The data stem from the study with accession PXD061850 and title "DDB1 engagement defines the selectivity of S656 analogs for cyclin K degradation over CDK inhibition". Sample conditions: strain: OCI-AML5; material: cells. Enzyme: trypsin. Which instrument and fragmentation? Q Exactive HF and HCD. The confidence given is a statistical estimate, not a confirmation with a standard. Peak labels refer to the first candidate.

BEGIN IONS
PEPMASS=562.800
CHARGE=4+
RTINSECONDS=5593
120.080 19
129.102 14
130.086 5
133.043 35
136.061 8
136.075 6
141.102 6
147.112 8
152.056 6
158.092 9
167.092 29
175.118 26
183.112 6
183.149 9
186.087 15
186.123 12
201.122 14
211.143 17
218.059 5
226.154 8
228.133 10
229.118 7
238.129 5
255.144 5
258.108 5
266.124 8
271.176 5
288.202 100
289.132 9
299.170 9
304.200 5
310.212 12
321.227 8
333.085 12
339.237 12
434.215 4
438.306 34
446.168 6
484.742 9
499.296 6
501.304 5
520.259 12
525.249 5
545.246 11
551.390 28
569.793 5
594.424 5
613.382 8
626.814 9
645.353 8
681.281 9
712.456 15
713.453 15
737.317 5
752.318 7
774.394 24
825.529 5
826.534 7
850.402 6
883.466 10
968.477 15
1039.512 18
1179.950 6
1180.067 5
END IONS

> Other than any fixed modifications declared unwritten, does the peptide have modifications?
Yes, this peptide carries carbamidomethylation on C6 and carbamidomethylation on H13.

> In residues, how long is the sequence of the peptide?
19 residues in total.

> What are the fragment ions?
175.118 -> y1, 288.202 -> y2, 645.353 -> y5, 774.394 -> y6, 968.477 -> y7, 484.742 -> y7++, 1039.512 -> y8, 520.259 -> y8++, 569.793 -> y9++, 626.814 -> y10++, 226.154 -> b2, 339.237 -> b3, 438.306 -> b4, 551.390 -> b5, 883.466 -> b8, 158.092 -> y1-NH3, 271.176 -> y2-NH3, 321.227 -> b3-H2O, 211.143 -> b4-NH3++, 201.122 -> int. DL-CO, 218.059 -> int. C[+57.0215]G, 228.133 -> int. LN, 229.118 -> int. DL, 238.129 -> int. AH[+57.0215]-CO, 266.124 -> int. AH[+57.0215], 310.212 -> int. PLV, 333.085 -> int. C[+57.0215]GD, 446.168 -> int. LC[+57.0215]GD, 133.043 -> imm(C(cam))

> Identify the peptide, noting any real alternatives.
KPLVLC[+57.0215]GDLNVAH[+57.0215]EEIDLR
How sure: probable

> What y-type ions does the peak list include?
y1, y2, y5, y6, y7, y8, y9 and y10.

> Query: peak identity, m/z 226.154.
The signal at m/z 226.154 is annotated b2: the first 2 residues (KP), charge 1+.

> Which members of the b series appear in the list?
b2, b3, b4, b5 and b8.